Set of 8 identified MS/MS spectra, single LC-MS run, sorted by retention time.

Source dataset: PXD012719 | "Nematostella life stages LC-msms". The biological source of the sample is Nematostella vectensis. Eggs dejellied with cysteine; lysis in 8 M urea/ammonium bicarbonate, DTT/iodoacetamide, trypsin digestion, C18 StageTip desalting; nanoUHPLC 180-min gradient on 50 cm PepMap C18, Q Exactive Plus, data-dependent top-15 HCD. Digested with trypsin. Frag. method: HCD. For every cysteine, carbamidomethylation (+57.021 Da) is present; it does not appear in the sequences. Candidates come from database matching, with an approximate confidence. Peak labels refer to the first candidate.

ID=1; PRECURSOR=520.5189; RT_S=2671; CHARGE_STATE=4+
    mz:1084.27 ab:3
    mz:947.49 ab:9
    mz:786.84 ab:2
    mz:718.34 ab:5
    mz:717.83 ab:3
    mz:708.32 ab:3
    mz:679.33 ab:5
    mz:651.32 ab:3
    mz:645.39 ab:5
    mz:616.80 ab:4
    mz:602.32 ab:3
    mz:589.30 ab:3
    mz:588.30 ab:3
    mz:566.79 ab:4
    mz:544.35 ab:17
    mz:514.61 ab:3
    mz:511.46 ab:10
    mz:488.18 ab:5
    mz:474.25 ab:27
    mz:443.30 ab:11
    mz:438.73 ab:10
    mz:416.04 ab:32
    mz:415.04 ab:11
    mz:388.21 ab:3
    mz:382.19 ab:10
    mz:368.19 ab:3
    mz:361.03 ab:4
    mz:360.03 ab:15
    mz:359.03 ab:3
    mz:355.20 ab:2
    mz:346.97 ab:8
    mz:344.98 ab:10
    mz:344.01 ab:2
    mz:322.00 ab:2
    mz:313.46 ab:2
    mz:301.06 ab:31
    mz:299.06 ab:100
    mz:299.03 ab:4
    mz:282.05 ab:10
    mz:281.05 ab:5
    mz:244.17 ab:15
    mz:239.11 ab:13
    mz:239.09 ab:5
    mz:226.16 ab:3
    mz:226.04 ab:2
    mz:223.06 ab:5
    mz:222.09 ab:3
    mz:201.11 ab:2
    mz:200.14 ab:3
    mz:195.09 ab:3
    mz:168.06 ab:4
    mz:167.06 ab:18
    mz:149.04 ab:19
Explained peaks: y2 244.17, y4 443.30, y5 544.35, y6 645.39, y11^2 566.79, b2 239.11, b6^2 382.19, b7^2 438.73, b8 947.49, b8^2 474.25, b10^2 588.30, b11^2 616.80, b13^2 717.83, y2-18 226.16, b12-18^2 651.32, internal HLH 388.21, internal PMGSD 488.18, b13^2 13C 718.34
ID: THLHHHLAPMGSDTTAKPK [very high, 99%]
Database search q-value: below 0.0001; Source protein: Sulfotransferase domain-containing protein (NEMVEDRAFT_v1g106239, A7S681); Measured neutral mass: 2078.046 Da; Order not shown by the fragments: T1-H2, L3-H6, P9-M10, S12-D13, A16-K17, P18-K19

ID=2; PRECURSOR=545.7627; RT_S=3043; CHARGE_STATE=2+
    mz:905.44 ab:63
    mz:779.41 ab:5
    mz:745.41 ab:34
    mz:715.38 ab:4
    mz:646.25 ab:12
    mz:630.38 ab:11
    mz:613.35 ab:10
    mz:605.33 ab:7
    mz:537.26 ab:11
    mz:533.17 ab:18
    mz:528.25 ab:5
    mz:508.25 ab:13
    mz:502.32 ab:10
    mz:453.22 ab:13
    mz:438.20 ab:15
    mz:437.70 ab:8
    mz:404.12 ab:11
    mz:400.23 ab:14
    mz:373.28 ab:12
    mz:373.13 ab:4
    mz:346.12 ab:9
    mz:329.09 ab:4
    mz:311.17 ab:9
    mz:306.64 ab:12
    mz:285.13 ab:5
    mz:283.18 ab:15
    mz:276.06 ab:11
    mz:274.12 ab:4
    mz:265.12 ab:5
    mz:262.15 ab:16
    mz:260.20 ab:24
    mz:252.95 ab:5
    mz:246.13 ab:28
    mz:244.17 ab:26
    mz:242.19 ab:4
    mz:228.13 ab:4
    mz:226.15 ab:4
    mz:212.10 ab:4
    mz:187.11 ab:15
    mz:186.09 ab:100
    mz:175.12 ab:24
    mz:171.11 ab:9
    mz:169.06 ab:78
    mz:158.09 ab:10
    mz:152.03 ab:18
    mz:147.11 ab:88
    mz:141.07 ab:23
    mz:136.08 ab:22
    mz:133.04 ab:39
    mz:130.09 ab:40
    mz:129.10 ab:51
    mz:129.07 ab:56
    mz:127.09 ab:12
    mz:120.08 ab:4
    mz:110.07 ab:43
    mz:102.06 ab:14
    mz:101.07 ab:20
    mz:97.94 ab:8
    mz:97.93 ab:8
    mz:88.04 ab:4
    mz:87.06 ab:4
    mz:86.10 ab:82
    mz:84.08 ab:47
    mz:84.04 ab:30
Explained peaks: y1 147.11, y2 260.20, y3 373.28, y4 502.32, y5 630.38, y6 745.41, y7 905.44, y7^2 453.22, b2 186.09, b3 346.12, y1-18 129.10, y1-17 130.09, y2-18 242.19, y5-17 613.35, y8-18^2 508.25, b2-17 169.06, b3-17 329.09, a2 158.09, p-17^2 537.26, internal CD 276.06, internal DQE 373.13, internal QCD 404.12, internal CDQE 533.17, imm(E-18) 84.04, imm(K-17) 84.08, imm(L/I) 86.10, imm(D) 88.04, imm(Q) 101.07, imm(E) 102.06, imm(C(cam)) 133.04
ID: GQCDQELIK [very high, 99%]
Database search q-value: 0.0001; Source protein: Clathrin heavy chain (NEMVEDRAFT_v1g163153, A7RVC0); Measured neutral mass: 1089.511 Da; Order not shown by the fragments: G1-Q2

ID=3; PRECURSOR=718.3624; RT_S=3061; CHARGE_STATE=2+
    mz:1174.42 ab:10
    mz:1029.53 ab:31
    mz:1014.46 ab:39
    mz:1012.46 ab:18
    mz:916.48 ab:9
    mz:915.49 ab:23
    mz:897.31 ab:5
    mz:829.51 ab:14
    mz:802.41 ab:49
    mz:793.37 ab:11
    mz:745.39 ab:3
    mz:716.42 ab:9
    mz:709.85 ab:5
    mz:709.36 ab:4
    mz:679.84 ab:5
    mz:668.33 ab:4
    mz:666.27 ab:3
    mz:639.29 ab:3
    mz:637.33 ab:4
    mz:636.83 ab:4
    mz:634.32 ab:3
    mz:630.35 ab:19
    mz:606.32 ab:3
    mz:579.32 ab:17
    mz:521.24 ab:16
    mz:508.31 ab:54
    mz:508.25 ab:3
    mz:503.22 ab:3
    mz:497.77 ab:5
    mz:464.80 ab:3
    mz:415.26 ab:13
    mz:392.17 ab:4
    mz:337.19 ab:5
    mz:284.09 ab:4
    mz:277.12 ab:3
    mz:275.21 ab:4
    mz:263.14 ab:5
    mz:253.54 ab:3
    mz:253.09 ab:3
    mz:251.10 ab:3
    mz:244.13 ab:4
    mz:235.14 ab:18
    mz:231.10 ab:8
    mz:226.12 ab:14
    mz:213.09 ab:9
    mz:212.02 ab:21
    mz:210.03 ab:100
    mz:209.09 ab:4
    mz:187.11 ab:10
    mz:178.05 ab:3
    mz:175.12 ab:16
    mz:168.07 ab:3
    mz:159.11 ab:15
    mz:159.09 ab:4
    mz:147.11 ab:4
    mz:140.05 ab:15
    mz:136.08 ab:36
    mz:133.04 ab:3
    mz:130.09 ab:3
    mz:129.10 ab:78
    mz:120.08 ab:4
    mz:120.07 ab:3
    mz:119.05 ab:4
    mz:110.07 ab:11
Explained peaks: y1 175.12, y5 630.35, y6 745.39, y7 802.41, y8 915.49, y9 1029.53, y10^2 579.32, y11^2 636.83, b4 521.24, b5 634.32, b4-18 503.22, a2 251.10, p-18^2 709.36, p-17^2 709.85, imm(Y) 136.08, y11^2 13C 637.33
ID: YDKNIGDEQVVR [very high, 99%]
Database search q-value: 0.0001; Source protein: C2H2-type domain-containing protein (NEMVEDRAFT_v1g243590, A7S8K4); Measured neutral mass: 1434.710 Da; Order not shown by the fragments: E8-V11

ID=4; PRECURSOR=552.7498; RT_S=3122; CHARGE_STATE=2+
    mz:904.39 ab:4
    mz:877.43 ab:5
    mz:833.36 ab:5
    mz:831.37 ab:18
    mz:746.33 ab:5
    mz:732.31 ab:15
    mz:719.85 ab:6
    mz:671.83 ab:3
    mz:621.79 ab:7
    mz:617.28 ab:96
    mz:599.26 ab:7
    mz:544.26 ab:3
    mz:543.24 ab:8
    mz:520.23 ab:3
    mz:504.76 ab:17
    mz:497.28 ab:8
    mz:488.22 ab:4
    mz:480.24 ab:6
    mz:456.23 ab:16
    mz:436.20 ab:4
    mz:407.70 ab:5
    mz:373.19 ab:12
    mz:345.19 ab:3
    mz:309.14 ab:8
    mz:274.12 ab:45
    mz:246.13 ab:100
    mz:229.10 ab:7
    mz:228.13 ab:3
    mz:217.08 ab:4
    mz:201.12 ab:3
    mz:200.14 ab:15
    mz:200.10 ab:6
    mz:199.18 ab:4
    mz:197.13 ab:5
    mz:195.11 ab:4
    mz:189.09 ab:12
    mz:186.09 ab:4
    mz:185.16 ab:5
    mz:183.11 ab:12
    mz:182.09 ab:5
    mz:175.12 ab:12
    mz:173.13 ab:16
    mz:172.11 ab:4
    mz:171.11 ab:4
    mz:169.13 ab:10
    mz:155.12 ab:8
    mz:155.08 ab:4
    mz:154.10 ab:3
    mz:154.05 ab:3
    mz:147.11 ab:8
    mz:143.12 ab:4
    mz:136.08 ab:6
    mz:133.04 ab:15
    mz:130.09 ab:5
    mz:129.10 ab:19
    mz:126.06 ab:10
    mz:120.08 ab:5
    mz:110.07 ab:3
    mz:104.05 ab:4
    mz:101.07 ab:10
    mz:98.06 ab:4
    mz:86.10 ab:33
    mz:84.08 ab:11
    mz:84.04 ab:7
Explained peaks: y1 175.12, y5 520.23, y6 617.28, y6^2 309.14, y7 732.31, y8 831.37, b2 274.12, b3 373.19, b4 488.22, a1 133.04, a2 246.13, a3 345.19, internal PG 155.08, imm(L/I) 86.10
ID: CLVDPGCGAR [very high, 99%]
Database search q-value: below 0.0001; Source protein: Phosphoribosylformylglycinamidine synthase (NEMVEDRAFT_v1g79992, A7RFF5); Measured neutral mass: 1103.485 Da; Order not shown by the fragments: C1-L2, G6-A9

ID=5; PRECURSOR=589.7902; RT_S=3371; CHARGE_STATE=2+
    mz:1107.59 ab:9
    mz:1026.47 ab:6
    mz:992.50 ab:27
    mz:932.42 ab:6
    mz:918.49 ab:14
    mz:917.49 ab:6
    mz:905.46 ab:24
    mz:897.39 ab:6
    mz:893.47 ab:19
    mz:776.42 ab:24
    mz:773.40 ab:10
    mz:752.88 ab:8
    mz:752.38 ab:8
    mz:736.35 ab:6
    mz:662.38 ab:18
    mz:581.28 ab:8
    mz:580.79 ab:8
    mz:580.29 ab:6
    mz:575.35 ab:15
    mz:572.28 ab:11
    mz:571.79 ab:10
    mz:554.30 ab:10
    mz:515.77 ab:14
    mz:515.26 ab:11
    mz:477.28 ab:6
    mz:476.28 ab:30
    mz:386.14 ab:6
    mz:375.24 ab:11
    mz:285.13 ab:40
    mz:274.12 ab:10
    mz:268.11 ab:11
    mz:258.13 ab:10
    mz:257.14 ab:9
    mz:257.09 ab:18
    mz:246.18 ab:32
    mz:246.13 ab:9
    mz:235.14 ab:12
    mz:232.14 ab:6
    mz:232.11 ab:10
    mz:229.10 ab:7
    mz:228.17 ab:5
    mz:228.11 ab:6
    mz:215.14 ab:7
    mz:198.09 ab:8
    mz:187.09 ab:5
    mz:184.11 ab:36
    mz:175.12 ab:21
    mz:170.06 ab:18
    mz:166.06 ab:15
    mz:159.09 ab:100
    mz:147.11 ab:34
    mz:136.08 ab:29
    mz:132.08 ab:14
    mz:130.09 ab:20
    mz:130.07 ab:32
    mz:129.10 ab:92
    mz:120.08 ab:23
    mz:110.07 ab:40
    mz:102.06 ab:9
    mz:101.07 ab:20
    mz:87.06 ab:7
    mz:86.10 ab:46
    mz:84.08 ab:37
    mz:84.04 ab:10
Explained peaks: y1 175.12, y3 375.24, y4 476.28, y5 575.35, y6 662.38, y7 776.42, y8 905.46, y9 992.50, b2 274.12, a2 246.13, p-18^2 580.79, p-17^2 581.28, imm(E-18) 84.04, imm(N) 87.06, imm(E) 102.06, imm(W) 159.09
ID: WSENSVTTVR [high, 90%]
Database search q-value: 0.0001; Source protein: G domain-containing protein (NEMVEDRAFT_v1g218210, A7SVQ4); Measured neutral mass: 1177.566 Da; Order not shown by the fragments: T8-V9

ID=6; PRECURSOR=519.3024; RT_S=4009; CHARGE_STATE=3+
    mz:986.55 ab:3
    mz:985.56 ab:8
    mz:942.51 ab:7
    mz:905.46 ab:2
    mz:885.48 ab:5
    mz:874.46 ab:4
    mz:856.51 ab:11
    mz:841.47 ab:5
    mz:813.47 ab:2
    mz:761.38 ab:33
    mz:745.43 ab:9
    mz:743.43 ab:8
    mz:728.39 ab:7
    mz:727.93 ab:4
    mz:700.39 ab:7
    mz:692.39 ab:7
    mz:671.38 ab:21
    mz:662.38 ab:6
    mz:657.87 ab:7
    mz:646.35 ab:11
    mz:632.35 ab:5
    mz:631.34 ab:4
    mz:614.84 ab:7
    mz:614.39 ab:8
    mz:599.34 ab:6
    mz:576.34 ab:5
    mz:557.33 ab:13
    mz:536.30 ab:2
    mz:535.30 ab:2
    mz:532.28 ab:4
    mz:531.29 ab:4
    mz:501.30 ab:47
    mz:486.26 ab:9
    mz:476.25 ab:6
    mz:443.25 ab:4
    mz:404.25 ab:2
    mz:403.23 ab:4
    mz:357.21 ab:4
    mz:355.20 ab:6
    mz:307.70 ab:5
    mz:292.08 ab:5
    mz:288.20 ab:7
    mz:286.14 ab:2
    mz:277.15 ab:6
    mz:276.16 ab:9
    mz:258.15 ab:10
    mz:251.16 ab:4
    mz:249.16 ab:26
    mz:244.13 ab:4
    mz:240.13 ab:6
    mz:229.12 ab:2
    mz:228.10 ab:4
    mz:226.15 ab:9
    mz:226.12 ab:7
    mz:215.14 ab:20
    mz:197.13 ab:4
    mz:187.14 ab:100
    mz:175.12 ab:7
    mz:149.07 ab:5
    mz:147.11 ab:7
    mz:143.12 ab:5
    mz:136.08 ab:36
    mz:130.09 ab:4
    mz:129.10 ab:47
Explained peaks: y1 147.11, y2 276.16, y3 404.25, y4 501.30, y4^2 251.16, y5 614.39, y5^2 307.70, y6 743.43, y7 856.51, y8 985.56, y9^2 557.33, y10^2 614.84, y11^2 671.38, y12^2 727.93, b2 215.14, b4 443.25, b6 700.39, b7 813.47, b8 942.51, y1-18 129.10, y1-17 130.09, y2-18 258.15, y11-18^2 662.38, b2-18 197.13, a2 187.14, internal PK 226.15, internal LD 229.12, internal DK 244.13, internal PKE 355.20, internal LDK 357.21, internal LDKE 486.26
ID: TLLDKEIEIPKEK [very high, 99%]
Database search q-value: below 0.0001; Source protein: Reticulon-like protein (NEMVEDRAFT_v1g139520, A7SZV0); Measured neutral mass: 1554.885 Da; Order not shown by the fragments: none

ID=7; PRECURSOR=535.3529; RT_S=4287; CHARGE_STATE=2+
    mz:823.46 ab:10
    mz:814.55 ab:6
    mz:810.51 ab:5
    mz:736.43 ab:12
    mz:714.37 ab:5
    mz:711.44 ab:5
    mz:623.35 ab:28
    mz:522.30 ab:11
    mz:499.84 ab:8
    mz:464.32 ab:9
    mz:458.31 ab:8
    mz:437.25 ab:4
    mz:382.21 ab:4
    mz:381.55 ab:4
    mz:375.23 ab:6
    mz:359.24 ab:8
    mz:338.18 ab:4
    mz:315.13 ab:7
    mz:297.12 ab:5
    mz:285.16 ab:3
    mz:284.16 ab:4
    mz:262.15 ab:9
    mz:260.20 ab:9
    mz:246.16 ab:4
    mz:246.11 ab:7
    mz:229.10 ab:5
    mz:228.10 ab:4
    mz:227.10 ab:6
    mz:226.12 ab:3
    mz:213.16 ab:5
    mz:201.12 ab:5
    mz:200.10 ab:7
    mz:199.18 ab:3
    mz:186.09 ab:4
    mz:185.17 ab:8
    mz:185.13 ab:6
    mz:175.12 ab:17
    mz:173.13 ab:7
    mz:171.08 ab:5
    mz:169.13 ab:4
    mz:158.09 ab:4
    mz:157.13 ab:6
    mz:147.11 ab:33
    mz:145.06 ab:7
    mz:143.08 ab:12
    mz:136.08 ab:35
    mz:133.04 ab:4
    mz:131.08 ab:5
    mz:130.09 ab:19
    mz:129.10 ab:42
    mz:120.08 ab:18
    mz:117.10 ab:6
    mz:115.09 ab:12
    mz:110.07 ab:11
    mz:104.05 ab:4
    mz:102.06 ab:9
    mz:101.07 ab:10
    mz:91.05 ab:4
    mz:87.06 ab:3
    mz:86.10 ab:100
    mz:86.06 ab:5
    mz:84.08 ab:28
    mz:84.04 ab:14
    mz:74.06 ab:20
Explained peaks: y1 147.11, y2 260.20, y7 814.55, y8^2 464.32, y9^2 499.84, b2 143.08, b7 711.44, b8 810.51, y1-18 129.10, y1-17 130.09, a2 115.09, imm(K-17) 84.08, imm(L/I) 86.10
ID: AALDKLVVIK [very high, 99%]
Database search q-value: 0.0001; Source protein: UTP--glucose-1-phosphate uridylyltransferase (NEMVEDRAFT_v1g178554, A7RIW3); Measured neutral mass: 1068.691 Da; Order not shown by the fragments: D4-V7

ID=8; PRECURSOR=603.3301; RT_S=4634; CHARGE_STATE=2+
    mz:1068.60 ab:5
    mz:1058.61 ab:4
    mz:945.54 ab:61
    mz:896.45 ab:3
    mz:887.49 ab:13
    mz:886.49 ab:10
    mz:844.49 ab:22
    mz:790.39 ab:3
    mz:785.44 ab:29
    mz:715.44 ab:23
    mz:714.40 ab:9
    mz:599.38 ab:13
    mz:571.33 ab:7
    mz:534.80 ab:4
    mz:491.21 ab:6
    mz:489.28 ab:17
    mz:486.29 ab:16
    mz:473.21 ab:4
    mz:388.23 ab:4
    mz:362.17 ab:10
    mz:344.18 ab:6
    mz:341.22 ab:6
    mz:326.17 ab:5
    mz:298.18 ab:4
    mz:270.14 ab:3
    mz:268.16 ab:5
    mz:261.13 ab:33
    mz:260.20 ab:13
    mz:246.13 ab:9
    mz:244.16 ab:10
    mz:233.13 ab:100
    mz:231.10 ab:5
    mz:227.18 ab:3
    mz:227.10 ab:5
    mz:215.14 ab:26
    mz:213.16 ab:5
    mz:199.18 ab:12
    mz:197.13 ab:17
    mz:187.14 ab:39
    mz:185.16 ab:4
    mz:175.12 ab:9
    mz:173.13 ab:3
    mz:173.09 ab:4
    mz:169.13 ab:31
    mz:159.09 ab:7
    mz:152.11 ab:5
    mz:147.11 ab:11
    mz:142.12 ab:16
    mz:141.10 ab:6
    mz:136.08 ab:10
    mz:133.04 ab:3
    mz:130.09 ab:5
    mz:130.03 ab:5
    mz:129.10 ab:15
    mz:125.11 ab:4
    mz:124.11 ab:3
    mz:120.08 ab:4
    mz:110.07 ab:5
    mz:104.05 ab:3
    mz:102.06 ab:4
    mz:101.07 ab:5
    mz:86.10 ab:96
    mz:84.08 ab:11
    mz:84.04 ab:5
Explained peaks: y1 175.12, y3 388.23, y4 489.28, y6 715.44, y7 844.49, y8 945.54, b2 261.13, b3 362.17, b4 491.21, b2-64 197.13, b3-64 298.18, b4-18 473.21, a2 233.13, p-64^2 571.33, internal IT-28 187.14, internal II-28 199.18, internal IT 215.14, internal II 227.18, internal TE 231.10, internal ITE-18 326.17, internal ITE 344.18, imm(E-18) 84.04, imm(L/I) 86.10, imm(E) 102.06, imm(M) 104.05
ID: M[+15.9949]ITEIITNVR [very high, 99%]
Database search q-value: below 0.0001; Source protein: Vitellogenin (NEMVEDRAFT_v1g205229, A7S177); Measured neutral mass: 1204.646 Da; Order not shown by the fragments: M1-I2, N8-V9